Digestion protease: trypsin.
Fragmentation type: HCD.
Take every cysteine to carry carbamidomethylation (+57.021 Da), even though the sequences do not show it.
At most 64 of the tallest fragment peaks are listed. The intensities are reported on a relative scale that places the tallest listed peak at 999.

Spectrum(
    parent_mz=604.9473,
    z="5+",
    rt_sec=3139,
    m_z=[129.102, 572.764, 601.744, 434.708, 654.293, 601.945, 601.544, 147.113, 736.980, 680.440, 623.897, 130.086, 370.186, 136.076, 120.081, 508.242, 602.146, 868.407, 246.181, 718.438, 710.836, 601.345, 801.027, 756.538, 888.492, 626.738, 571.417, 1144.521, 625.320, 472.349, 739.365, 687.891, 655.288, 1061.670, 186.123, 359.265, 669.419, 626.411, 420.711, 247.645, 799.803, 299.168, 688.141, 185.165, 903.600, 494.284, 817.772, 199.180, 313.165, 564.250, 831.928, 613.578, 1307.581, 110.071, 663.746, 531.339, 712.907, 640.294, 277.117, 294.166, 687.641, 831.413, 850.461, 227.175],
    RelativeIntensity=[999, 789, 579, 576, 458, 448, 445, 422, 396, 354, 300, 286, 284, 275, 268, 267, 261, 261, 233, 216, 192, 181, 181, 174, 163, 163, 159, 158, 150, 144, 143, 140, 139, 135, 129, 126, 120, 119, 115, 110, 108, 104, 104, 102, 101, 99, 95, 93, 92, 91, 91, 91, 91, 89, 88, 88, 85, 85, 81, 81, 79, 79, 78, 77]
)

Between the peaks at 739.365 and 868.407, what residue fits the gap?
The gap is 129.042, which matches glutamate (E), residue mass 129.043.

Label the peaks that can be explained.
147.11 (y1 +K) | 246.18 (y2 +V) | 359.27 (y3 +L) | 472.35 (y4 +I) | 571.42 (y5 +V) | 756.54 (y7 +GK) | 903.60 (y8 +F) | 1061.67 (y10 +GT) | 531.34 (y10^2+) | 623.90 (y12^2+ +GK) | 680.44 (y13^2+ +L) | 736.98 (y14^2+ +L) | 801.03 (y15^2+ +K) | 669.42 (y18^3+ +EYL) | 718.44 (y19^3+ +F) | 294.17 (b2 +HR) | 494.28 (b4 +VT) | 247.65 (b4^2+) | 625.32 (b5 +M) | 313.17 (b5^2+) | 739.37 (b6 +N) | 370.19 (b6^2+) | 868.41 (b7 +E) | 434.71 (b7^2+) | 508.24 (b8^2+ +F) | 1144.52 (b9 +E) | 572.76 (b9^2+) | 1307.58 (b10 +Y) | 654.29 (b10^2+) | 710.84 (b11^2+ +L) | 850.46 (b22^3+) | 129.10 (y1-18) | 130.09 (y1-17) | 564.25 (b9-17^2+) | 601.35 (p-18^5+) | 601.54 (p-17^5+) | 186.12 (int. GK) | 199.18 (int. LL-28) | 227.18 (int. LL) | 277.12 (int. EF) | 110.07 (Imm-H) | 120.08 (Imm-F) | 136.08 (Imm-Y) | 601.74 (p-17^5+ isotope) | 601.95 (p-17^5+ 2nd isotope) | 602.15 (p-17^5+ 3rd isotope)

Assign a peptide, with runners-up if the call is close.
HRVTMNEFEYLKLLGKGTFGKVILVK
Confidence: 99%
Lower-ranked matches: n/a

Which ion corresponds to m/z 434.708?
You are looking at b7^2+ at m/z 434.708, which corresponds to the first 7 residues (HRVTMNE), charge 2+.

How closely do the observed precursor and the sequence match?
The calculated m/z is 604.9482, so the error is -1.5 ppm.

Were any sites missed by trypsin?
4 skipped, after R2, K12, K16 and K21.

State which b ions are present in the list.
b2, b4, b5, b6, b7, b8, b9, b10, b11 and b22.